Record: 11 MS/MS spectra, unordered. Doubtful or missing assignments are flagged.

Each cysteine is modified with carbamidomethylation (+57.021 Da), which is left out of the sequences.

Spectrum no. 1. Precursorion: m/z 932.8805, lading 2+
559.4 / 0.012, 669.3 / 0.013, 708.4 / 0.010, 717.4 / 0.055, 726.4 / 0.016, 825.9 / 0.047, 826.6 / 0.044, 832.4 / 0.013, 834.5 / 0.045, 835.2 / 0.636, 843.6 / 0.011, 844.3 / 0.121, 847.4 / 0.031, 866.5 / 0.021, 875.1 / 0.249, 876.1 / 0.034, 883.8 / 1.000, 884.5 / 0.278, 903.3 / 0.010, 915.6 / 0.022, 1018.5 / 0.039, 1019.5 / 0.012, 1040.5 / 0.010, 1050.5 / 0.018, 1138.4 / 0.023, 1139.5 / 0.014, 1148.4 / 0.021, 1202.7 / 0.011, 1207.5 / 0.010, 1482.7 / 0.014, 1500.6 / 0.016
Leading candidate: RKS[Phospho]LS[Phospho]DGEDNVNNTR
Match probability: 90%
Modified residues: phosphorylation on S3 and phosphorylation on S5; Elemental formula: C66H115N25O34P2; Bond coverage: 2 of 14; Order not shown by the fragments: R1-D6, G7-D9, N10-R15
Peaks accounted for:
559.4 / 0.012 "?", 669.3 / 0.013 "?", 708.4 / 0.010 "?", 717.4 / 0.055 "y6", 726.4 / 0.016 "?", 825.9 / 0.047 "?", 826.6 / 0.044 "?", 832.4 / 0.013 "?", 834.5 / 0.045 "?", 835.2 / 0.636 "?", 843.6 / 0.011 "?", 844.3 / 0.121 "?", 847.4 / 0.031 "b6", 866.5 / 0.021 "?", 875.1 / 0.249 "?", 876.1 / 0.034 "?", 883.8 / 1.000 "parent-H3PO4++", 884.5 / 0.278 "?", 903.3 / 0.010 "?", 915.6 / 0.022 "?", 1018.5 / 0.039 "y9", 1019.5 / 0.012 "y9 13C", 1040.5 / 0.010 "?", 1050.5 / 0.018 "b9-H3PO4", 1138.4 / 0.023 "?", 1139.5 / 0.014 "?", 1148.4 / 0.021 "b9", 1202.7 / 0.011 "?", 1207.5 / 0.010 "?", 1482.7 / 0.014 "y13-H3PO4", 1500.6 / 0.016 "?"

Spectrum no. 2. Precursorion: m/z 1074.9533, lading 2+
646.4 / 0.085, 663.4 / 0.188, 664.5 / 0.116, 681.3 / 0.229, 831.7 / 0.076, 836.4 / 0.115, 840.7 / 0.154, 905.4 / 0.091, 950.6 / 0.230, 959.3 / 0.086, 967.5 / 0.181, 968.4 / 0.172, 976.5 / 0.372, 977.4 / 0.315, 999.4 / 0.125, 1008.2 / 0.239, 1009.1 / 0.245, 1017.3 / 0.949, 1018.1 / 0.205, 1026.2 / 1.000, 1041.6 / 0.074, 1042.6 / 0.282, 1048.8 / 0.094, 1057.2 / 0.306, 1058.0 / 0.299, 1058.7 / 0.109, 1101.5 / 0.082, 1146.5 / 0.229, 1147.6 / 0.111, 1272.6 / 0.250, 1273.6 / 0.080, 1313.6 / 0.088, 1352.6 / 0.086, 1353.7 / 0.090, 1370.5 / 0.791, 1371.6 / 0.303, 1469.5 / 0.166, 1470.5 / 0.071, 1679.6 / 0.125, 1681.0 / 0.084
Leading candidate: TNSS[Phospho]PIVGS[Phospho]PVNNNTWSSK
Match probability: 60%
Also possible: TNS[Phospho]SPIVGS[Phospho]PVNNNTWSSK 20%; T[Phospho]NSSPIVGS[Phospho]PVNNNTWSSK 5%
Localization is not certain.
Peaks accounted for for the leading candidate:
646.4 / 0.085 "?", 663.4 / 0.188 "?", 664.5 / 0.116 "?", 681.3 / 0.229 "b7-H3PO4", 831.7 / 0.076 "?", 836.4 / 0.115 "b8 or y7", 840.7 / 0.154 "y15++", 905.4 / 0.091 "b9-H3PO4", 950.6 / 0.230 "y8", 959.3 / 0.086 "?", 967.5 / 0.181 "y17++", 968.4 / 0.172 "?", 976.5 / 0.372 "?", 977.4 / 0.315 "?", 999.4 / 0.125 "?", 1008.2 / 0.239 "?", 1009.1 / 0.245 "?", 1017.3 / 0.949 "?", 1018.1 / 0.205 "?", 1026.2 / 1.000 "parent-H3PO4++", 1041.6 / 0.074 "?", 1042.6 / 0.282 "?", 1048.8 / 0.094 "?", 1057.2 / 0.306 "?", 1058.0 / 0.299 "?", 1058.7 / 0.109 "?", 1101.5 / 0.082 "b11-H3PO4", 1146.5 / 0.229 "y10", 1147.6 / 0.111 "y10 13C", 1272.6 / 0.250 "y12-H3PO4", 1273.6 / 0.080 "y12-H3PO4 13C", 1313.6 / 0.088 "y11", 1352.6 / 0.086 "y12-H2O", 1353.7 / 0.090 "y12-H2O 13C", 1370.5 / 0.791 "y12", 1371.6 / 0.303 "?", 1469.5 / 0.166 "y13", 1470.5 / 0.071 "y13 13C", 1679.6 / 0.125 "?", 1681.0 / 0.084 "?"

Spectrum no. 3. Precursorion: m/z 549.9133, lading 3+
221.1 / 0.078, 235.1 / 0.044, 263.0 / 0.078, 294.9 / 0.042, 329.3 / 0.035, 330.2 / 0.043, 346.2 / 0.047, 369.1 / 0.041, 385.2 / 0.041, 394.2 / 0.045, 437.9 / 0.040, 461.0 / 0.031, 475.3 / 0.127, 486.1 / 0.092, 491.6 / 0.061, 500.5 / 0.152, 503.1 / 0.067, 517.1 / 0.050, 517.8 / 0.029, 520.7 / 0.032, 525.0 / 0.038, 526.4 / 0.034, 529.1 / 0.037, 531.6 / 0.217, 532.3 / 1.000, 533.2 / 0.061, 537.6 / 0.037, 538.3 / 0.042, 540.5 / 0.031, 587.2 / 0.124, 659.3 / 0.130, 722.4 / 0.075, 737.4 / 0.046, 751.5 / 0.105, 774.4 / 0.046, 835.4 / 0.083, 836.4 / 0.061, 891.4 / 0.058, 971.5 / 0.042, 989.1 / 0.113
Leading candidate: NS[Phospho]YSELSQIAEQAK
Match probability: 45%
Also possible: NSYS[Phospho]ELSQIAEQAK 45%; another sequence or form 10%
Localization is not certain.
Peaks accounted for for the leading candidate:
221.1 / 0.078 "?", 235.1 / 0.044 "?", 263.0 / 0.078 "?", 294.9 / 0.042 "?", 329.3 / 0.035 "?", 330.2 / 0.043 "?", 346.2 / 0.047 "y3", 369.1 / 0.041 "?", 385.2 / 0.041 "?", 394.2 / 0.045 "y7++", 437.9 / 0.040 "y8++", 461.0 / 0.031 "?", 475.3 / 0.127 "y4", 486.1 / 0.092 "?", 491.6 / 0.061 "?", 500.5 / 0.152 "?", 503.1 / 0.067 "?", 517.1 / 0.050 "?", 517.8 / 0.029 "?", 520.7 / 0.032 "?", 525.0 / 0.038 "?", 526.4 / 0.034 "?", 529.1 / 0.037 "?", 531.6 / 0.217 "?", 532.3 / 1.000 "b4", 533.2 / 0.061 "b4 13C", 537.6 / 0.037 "?", 538.3 / 0.042 "b10-H3PO4++", 540.5 / 0.031 "?", 587.2 / 0.124 "b10++", 659.3 / 0.130 "y6", 722.4 / 0.075 "?", 737.4 / 0.046 "?", 751.5 / 0.105 "b13++", 774.4 / 0.046 "b6", 835.4 / 0.083 "?", 836.4 / 0.061 "?", 891.4 / 0.058 "b8-H3PO4", 971.5 / 0.042 "?", 989.1 / 0.113 "b8"

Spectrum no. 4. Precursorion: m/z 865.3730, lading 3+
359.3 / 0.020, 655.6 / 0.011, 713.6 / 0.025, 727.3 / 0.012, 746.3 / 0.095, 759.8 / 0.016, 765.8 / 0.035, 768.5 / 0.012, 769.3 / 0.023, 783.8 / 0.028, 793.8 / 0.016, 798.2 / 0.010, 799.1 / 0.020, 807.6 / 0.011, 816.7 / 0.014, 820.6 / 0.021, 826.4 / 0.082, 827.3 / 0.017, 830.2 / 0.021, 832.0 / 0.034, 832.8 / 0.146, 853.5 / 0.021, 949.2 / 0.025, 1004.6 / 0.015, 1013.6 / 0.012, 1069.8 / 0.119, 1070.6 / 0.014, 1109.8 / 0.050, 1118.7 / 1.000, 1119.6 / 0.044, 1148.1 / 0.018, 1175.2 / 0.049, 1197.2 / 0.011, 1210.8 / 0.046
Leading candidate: SSALPIETEYSGEAGEEKS[Phospho]ESEGK
Match probability: 30%
Also possible: SSALPIETEYSGEAGEEKSES[Phospho]EGK 30%; SSALPIET[Phospho]EYSGEAGEEKSESEGK 10%; SSALPIETEY[Phospho]SGEAGEEKSESEGK 10%; another sequence or form 20%
Localization is not certain.
Peaks accounted for for the leading candidate:
359.3 / 0.020 "b4", 655.6 / 0.011 "?", 713.6 / 0.025 "?", 727.3 / 0.012 "?", 746.3 / 0.095 "y7-H3PO4 or y20+++", 759.8 / 0.016 "?", 765.8 / 0.035 "?", 768.5 / 0.012 "?", 769.3 / 0.023 "?", 783.8 / 0.028 "y21+++", 793.8 / 0.016 "?", 798.2 / 0.010 "?", 799.1 / 0.020 "?", 807.6 / 0.011 "?", 816.7 / 0.014 "?", 820.6 / 0.021 "?", 826.4 / 0.082 "y7-H2O", 827.3 / 0.017 "y7-H2O 13C", 830.2 / 0.021 "?", 832.0 / 0.034 "?", 832.8 / 0.146 "parent-H3PO4+++", 853.5 / 0.021 "?", 949.2 / 0.025 "y17++", 1004.6 / 0.015 "?", 1013.6 / 0.012 "?", 1069.8 / 0.119 "y19++ or y20-H3PO4++", 1070.6 / 0.014 "?", 1109.8 / 0.050 "?", 1118.7 / 1.000 "y20++", 1119.6 / 0.044 "?", 1148.1 / 0.018 "?", 1175.2 / 0.049 "y21++", 1197.2 / 0.011 "?", 1210.8 / 0.046 "y22++"

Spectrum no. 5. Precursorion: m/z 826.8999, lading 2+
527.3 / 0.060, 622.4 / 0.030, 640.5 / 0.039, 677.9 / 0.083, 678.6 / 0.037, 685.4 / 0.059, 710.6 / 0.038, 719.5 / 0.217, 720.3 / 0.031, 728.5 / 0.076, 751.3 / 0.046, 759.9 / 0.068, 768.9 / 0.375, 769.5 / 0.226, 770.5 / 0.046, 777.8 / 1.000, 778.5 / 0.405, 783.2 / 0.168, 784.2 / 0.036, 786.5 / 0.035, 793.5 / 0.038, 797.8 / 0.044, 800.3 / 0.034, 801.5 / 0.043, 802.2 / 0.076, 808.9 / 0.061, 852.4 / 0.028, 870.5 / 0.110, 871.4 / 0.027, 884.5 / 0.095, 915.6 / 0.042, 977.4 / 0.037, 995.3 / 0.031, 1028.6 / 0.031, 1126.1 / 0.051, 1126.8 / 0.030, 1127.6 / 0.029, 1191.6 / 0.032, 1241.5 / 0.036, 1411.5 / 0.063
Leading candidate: LKGLDIETPSHYT[Phospho]V
Match probability: 85%
Also possible: LKGLDIETPS[Phospho]HYTV 10%
Localization is not certain.
Modified residues: phosphorylation on T13; Elemental formula: C71H114N17O26P; Bond coverage: 7 of 13; Order not shown by the fragments: L1-K2, G3-L4, P9-H11, Y12-V14
Peaks accounted for for the leading candidate:
527.3 / 0.060 "b5", 622.4 / 0.030 "b6-H2O", 640.5 / 0.039 "b6", 677.9 / 0.083 "y11++ or b12++", 678.6 / 0.037 "?", 685.4 / 0.059 "y6-H3PO4", 710.6 / 0.038 "?", 719.5 / 0.217 "b13-H3PO4++", 720.3 / 0.031 "?", 728.5 / 0.076 "?", 751.3 / 0.046 "b7-H2O", 759.9 / 0.068 "?", 768.9 / 0.375 "?", 769.5 / 0.226 "b7", 770.5 / 0.046 "?", 777.8 / 1.000 "parent-H3PO4++", 778.5 / 0.405 "?", 783.2 / 0.168 "y6", 784.2 / 0.036 "y6 13C", 786.5 / 0.035 "y7-H3PO4", 793.5 / 0.038 "?", 797.8 / 0.044 "?", 800.3 / 0.034 "?", 801.5 / 0.043 "?", 802.2 / 0.076 "?", 808.9 / 0.061 "?", 852.4 / 0.028 "b8-H2O", 870.5 / 0.110 "b8", 871.4 / 0.027 "b8 13C", 884.5 / 0.095 "y7", 915.6 / 0.042 "?", 977.4 / 0.037 "?", 995.3 / 0.031 "y8-H2O", 1028.6 / 0.031 "y9-H3PO4", 1126.1 / 0.051 "?", 1126.8 / 0.030 "?", 1127.6 / 0.029 "?", 1191.6 / 0.032 "b11", 1241.5 / 0.036 "y10", 1411.5 / 0.063 "y12"

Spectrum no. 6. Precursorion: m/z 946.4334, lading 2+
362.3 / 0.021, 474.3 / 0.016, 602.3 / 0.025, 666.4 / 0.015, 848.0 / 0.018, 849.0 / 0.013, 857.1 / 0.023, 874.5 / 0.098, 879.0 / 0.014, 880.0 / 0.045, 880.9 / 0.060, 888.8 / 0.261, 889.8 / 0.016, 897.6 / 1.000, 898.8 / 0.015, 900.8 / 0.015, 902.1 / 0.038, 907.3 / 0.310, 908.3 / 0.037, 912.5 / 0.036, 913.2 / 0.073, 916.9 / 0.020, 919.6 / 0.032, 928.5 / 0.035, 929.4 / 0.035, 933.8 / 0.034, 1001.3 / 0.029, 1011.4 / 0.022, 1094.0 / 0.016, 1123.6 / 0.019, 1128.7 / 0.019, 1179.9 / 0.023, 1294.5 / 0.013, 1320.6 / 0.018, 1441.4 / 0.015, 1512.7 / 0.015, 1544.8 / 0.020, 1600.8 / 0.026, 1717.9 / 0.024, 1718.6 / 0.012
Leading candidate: HLEASQSQNQS[Phospho]QSIVR
Match probability: 95%
Modified residues: phosphorylation on S11; Elemental formula: C73H123N26O31P; Bond coverage: 6 of 15; Order not shown by the fragments: H1-Q6, S7-Q8, N9-Q10, S13-V15
Peaks accounted for:
362.3 / 0.021 "b3-H2O", 474.3 / 0.016 "y4", 602.3 / 0.025 "y5", 666.4 / 0.015 "b6", 848.0 / 0.018 "?", 849.0 / 0.013 "?", 857.1 / 0.023 "?", 874.5 / 0.098 "?", 879.0 / 0.014 "?", 880.0 / 0.045 "?", 880.9 / 0.060 "?", 888.8 / 0.261 "?", 889.8 / 0.016 "?", 897.6 / 1.000 "?", 898.8 / 0.015 "?", 900.8 / 0.015 "?", 902.1 / 0.038 "?", 907.3 / 0.310 "?", 908.3 / 0.037 "?", 912.5 / 0.036 "?", 913.2 / 0.073 "?", 916.9 / 0.020 "?", 919.6 / 0.032 "?", 928.5 / 0.035 "?", 929.4 / 0.035 "?", 933.8 / 0.034 "?", 1001.3 / 0.029 "?", 1011.4 / 0.022 "y8", 1094.0 / 0.016 "?", 1123.6 / 0.019 "b10", 1128.7 / 0.019 "y10-H3PO4", 1179.9 / 0.023 "?", 1294.5 / 0.013 "?", 1320.6 / 0.018 "b12-H3PO4", 1441.4 / 0.015 "?", 1512.7 / 0.015 "?", 1544.8 / 0.020 "?", 1600.8 / 0.026 "b14-H2O", 1717.9 / 0.024 "b15", 1718.6 / 0.012 "?"

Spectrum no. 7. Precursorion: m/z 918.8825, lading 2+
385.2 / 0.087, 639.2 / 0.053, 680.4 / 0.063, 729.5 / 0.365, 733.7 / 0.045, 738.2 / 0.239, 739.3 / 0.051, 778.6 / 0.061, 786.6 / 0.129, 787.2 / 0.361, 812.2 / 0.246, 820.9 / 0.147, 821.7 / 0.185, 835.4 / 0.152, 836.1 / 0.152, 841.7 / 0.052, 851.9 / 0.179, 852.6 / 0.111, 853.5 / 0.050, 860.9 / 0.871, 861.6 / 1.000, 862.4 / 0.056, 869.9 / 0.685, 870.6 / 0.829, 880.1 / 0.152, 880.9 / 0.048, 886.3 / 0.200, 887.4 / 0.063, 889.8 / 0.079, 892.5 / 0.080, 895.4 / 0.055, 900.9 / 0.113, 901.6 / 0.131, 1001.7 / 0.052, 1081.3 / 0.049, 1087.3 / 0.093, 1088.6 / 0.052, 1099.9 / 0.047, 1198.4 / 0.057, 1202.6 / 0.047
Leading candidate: S[Phospho]PDRVDSFDVSS[Phospho]PIR
Match probability: 85%
Also possible: S[Phospho]PDRVDSFDVS[Phospho]SPIR 15%
Localization is not certain.
Modified residues: phosphorylation on S1 and phosphorylation on S12; Elemental formula: C71H115N21O32P2; Bond coverage: 8 of 14; Order not shown by the fragments: R4-V5, S7-D9, S11-S12, P13-R15
Peaks accounted for for the leading candidate:
385.2 / 0.087 "y3", 639.2 / 0.053 "y5", 680.4 / 0.063 "y12-H3PO4++", 729.5 / 0.365 "y12++", 733.7 / 0.045 "?", 738.2 / 0.239 "y6", 739.3 / 0.051 "?", 778.6 / 0.061 "?", 786.6 / 0.129 "?", 787.2 / 0.361 "y13++", 812.2 / 0.246 "?", 820.9 / 0.147 "?", 821.7 / 0.185 "?", 835.4 / 0.152 "y14++", 836.1 / 0.152 "y7-NH3", 841.7 / 0.052 "?", 851.9 / 0.179 "?", 852.6 / 0.111 "?", 853.5 / 0.050 "?", 860.9 / 0.871 "?", 861.6 / 1.000 "?", 862.4 / 0.056 "?", 869.9 / 0.685 "parent-H3PO4++", 870.6 / 0.829 "?", 880.1 / 0.152 "?", 880.9 / 0.048 "?", 886.3 / 0.200 "b8-H3PO4", 887.4 / 0.063 "b8-H3PO4 13C", 889.8 / 0.079 "?", 892.5 / 0.080 "?", 895.4 / 0.055 "?", 900.9 / 0.113 "?", 901.6 / 0.131 "?", 1001.7 / 0.052 "?", 1081.3 / 0.049 "b9-H2O", 1087.3 / 0.093 "y9", 1088.6 / 0.052 "?", 1099.9 / 0.047 "?", 1198.4 / 0.057 "b10", 1202.6 / 0.047 "y10"

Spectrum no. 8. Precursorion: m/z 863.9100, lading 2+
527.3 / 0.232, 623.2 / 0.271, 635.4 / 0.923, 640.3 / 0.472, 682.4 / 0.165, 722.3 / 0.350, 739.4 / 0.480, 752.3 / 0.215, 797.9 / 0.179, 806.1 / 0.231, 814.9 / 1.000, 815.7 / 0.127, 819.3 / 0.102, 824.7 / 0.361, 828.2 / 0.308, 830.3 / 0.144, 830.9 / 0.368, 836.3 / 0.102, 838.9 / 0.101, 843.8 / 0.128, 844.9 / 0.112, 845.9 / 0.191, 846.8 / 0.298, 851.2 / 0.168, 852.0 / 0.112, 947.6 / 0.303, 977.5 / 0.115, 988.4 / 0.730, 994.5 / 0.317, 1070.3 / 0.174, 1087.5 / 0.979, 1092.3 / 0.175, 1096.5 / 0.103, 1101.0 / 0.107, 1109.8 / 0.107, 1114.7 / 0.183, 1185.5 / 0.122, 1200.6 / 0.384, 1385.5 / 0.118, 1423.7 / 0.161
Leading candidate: NNINAIVNNNNDLGNN
Match probability: 90%
Modified residues: none; Elemental formula: C68H111N25O28; Bond coverage: 4 of 15; Order not shown by the fragments: N1-A5, N8-L13, G14-N16
Peaks accounted for:
527.3 / 0.232 "b5", 623.2 / 0.271 "?", 635.4 / 0.923 "?", 640.3 / 0.472 "b6", 682.4 / 0.165 "?", 722.3 / 0.350 "b7-NH3", 739.4 / 0.480 "b7", 752.3 / 0.215 "?", 797.9 / 0.179 "?", 806.1 / 0.231 "?", 814.9 / 1.000 "?", 815.7 / 0.127 "?", 819.3 / 0.102 "?", 824.7 / 0.361 "?", 828.2 / 0.308 "?", 830.3 / 0.144 "?", 830.9 / 0.368 "?", 836.3 / 0.102 "?", 838.9 / 0.101 "?", 843.8 / 0.128 "?", 844.9 / 0.112 "?", 845.9 / 0.191 "?", 846.8 / 0.298 "?", 851.2 / 0.168 "?", 852.0 / 0.112 "?", 947.6 / 0.303 "?", 977.5 / 0.115 "?", 988.4 / 0.730 "y9", 994.5 / 0.317 "?", 1070.3 / 0.174 "?", 1087.5 / 0.979 "y10", 1092.3 / 0.175 "?", 1096.5 / 0.103 "?", 1101.0 / 0.107 "?", 1109.8 / 0.107 "?", 1114.7 / 0.183 "?", 1185.5 / 0.122 "?", 1200.6 / 0.384 "y11", 1385.5 / 0.118 "?", 1423.7 / 0.161 "b13"

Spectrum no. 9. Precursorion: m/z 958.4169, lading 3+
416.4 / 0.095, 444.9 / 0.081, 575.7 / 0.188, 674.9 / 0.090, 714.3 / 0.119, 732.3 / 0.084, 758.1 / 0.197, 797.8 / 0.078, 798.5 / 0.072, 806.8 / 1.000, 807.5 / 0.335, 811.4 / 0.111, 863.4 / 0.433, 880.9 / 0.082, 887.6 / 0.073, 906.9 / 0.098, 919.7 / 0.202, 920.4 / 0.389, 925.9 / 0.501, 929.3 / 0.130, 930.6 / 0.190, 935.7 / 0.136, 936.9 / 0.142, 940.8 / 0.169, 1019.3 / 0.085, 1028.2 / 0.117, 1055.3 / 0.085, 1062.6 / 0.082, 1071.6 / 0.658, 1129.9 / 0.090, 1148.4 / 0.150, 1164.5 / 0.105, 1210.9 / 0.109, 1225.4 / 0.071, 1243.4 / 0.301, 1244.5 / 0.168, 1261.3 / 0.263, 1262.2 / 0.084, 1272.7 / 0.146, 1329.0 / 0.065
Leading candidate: NSQDTWSQGGSLPS[Phospho]PTPNQITT[Phospho]PTAK
Match probability: 55%
Also possible: NSQDTWSQGGSLPS[Phospho]PTPNQIT[Phospho]TPTAK 20%; NSQDTWSQGGSLPSPT[Phospho]PNQITT[Phospho]PTAK 10%; NSQDTWSQGGSLPS[Phospho]PTPNQITTPT[Phospho]AK 5%
Localization is not certain.
Peaks accounted for for the leading candidate:
416.4 / 0.095 "y4", 444.9 / 0.081 "?", 575.7 / 0.188 "y10++", 674.9 / 0.090 "y12++", 714.3 / 0.119 "b14-H3PO4++ or b6-H2O", 732.3 / 0.084 "b6", 758.1 / 0.197 "y14-H3PO4++ or y13++", 797.8 / 0.078 "y14-H2O++", 798.5 / 0.072 "?", 806.8 / 1.000 "y14++", 807.5 / 0.335 "?", 811.4 / 0.111 "y7", 863.4 / 0.433 "y15++", 880.9 / 0.082 "?", 887.6 / 0.073 "?", 906.9 / 0.098 "y16++", 919.7 / 0.202 "?", 920.4 / 0.389 "?", 925.9 / 0.501 "parent-H3PO4+++", 929.3 / 0.130 "b8-H2O", 930.6 / 0.190 "?", 935.7 / 0.136 "y17++", 936.9 / 0.142 "?", 940.8 / 0.169 "?", 1019.3 / 0.085 "?", 1028.2 / 0.117 "y19++", 1055.3 / 0.085 "?", 1062.6 / 0.082 "y20-H2O++", 1071.6 / 0.658 "y20++", 1129.9 / 0.090 "b21-H2O++", 1148.4 / 0.150 "b11", 1164.5 / 0.105 "y21++", 1210.9 / 0.109 "?", 1225.4 / 0.071 "?", 1243.4 / 0.301 "b12-H2O", 1244.5 / 0.168 "b12-H2O 13C", 1261.3 / 0.263 "b12", 1262.2 / 0.084 "b12 13C", 1272.7 / 0.146 "y23++", 1329.0 / 0.065 "b24++"

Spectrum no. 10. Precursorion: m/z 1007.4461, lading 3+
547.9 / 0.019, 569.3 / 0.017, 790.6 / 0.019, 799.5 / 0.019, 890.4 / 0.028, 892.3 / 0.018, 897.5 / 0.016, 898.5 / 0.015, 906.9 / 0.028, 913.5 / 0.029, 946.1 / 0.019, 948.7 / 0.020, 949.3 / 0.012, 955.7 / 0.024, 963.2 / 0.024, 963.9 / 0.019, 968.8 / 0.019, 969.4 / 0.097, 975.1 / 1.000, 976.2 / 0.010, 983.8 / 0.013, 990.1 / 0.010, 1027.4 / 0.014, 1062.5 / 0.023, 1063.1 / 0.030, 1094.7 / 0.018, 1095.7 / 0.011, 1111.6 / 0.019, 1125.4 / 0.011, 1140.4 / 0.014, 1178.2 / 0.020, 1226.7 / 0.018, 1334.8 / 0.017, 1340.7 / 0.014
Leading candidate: GQS[Phospho]SREGDVELGEQQGGDQGLEDFFKK
Match probability: 55%
Also possible: GQSS[Phospho]REGDVELGEQQGGDQGLEDFFKK 35%
Localization is not certain.
Peaks accounted for for the leading candidate:
547.9 / 0.019 "?", 569.3 / 0.017 "?", 790.6 / 0.019 "?", 799.5 / 0.019 "?", 890.4 / 0.028 "y24+++", 892.3 / 0.018 "?", 897.5 / 0.016 "?", 898.5 / 0.015 "?", 906.9 / 0.028 "b18-H3PO4++", 913.5 / 0.029 "y25-H3PO4+++", 946.1 / 0.019 "?", 948.7 / 0.020 "?", 949.3 / 0.012 "?", 955.7 / 0.024 "b18++", 963.2 / 0.024 "?", 963.9 / 0.019 "?", 968.8 / 0.019 "?", 969.4 / 0.097 "?", 975.1 / 1.000 "parent-H3PO4+++", 976.2 / 0.010 "?", 983.8 / 0.013 "?", 990.1 / 0.010 "?", 1027.4 / 0.014 "?", 1062.5 / 0.023 "y19++", 1063.1 / 0.030 "?", 1094.7 / 0.018 "?", 1095.7 / 0.011 "?", 1111.6 / 0.019 "?", 1125.4 / 0.011 "?", 1140.4 / 0.014 "?", 1178.2 / 0.020 "?", 1226.7 / 0.018 "?", 1334.8 / 0.017 "?", 1340.7 / 0.014 "?"

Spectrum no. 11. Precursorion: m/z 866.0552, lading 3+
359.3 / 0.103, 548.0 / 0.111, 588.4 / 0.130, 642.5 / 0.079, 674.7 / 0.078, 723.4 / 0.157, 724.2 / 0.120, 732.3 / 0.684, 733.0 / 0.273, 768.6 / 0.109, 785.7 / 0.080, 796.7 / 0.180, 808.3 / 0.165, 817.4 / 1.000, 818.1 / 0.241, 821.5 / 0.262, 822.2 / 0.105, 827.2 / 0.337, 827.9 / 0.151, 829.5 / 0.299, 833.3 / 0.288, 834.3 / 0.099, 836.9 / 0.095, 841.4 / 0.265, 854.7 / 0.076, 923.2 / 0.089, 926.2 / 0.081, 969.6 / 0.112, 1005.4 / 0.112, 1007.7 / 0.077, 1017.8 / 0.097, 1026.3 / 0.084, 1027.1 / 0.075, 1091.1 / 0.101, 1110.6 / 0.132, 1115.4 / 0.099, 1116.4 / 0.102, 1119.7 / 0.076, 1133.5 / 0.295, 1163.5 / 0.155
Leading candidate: TNSIENSGSDQPSS[Phospho]PSVLQTQSPR
Match probability: 65%
Also possible: TNSIENSGSDQPS[Phospho]SPSVLQTQSPR 20%; TNSIENSGSDQPSSPS[Phospho]VLQTQSPR 5%
Localization is not certain.
Peaks accounted for for the leading candidate:
359.3 / 0.103 "y3", 548.0 / 0.111 "?", 588.4 / 0.130 "y5", 642.5 / 0.079 "?", 674.7 / 0.078 "y12-H2O++", 723.4 / 0.157 "y13-H2O++", 724.2 / 0.120 "?", 732.3 / 0.684 "y13++", 733.0 / 0.273 "?", 768.6 / 0.109 "?", 785.7 / 0.080 "?", 796.7 / 0.180 "y14++", 808.3 / 0.165 "?", 817.4 / 1.000 "?", 818.1 / 0.241 "?", 821.5 / 0.262 "?", 822.2 / 0.105 "?", 827.2 / 0.337 "?", 827.9 / 0.151 "?", 829.5 / 0.299 "y7", 833.3 / 0.288 "?", 834.3 / 0.099 "?", 836.9 / 0.095 "?", 841.4 / 0.265 "?", 854.7 / 0.076 "?", 923.2 / 0.089 "?", 926.2 / 0.081 "y17++", 969.6 / 0.112 "y18++", 1005.4 / 0.112 "b10", 1007.7 / 0.077 "?", 1017.8 / 0.097 "?", 1026.3 / 0.084 "?", 1027.1 / 0.075 "?", 1091.1 / 0.101 "y20++", 1110.6 / 0.132 "b21-H2O++", 1115.4 / 0.099 "?", 1116.4 / 0.102 "b11-NH3", 1119.7 / 0.076 "b21++", 1133.5 / 0.295 "b11", 1163.5 / 0.155 "?"

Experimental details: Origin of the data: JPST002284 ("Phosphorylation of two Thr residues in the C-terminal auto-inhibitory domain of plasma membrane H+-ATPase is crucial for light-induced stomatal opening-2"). Organism: Arabidopsis thaliana. Cleaved with trypsin. Instrument for these spectra: LTQ Orbitrap. Low-resolution MS/MS; allow 0.5 m/z on fragment masses.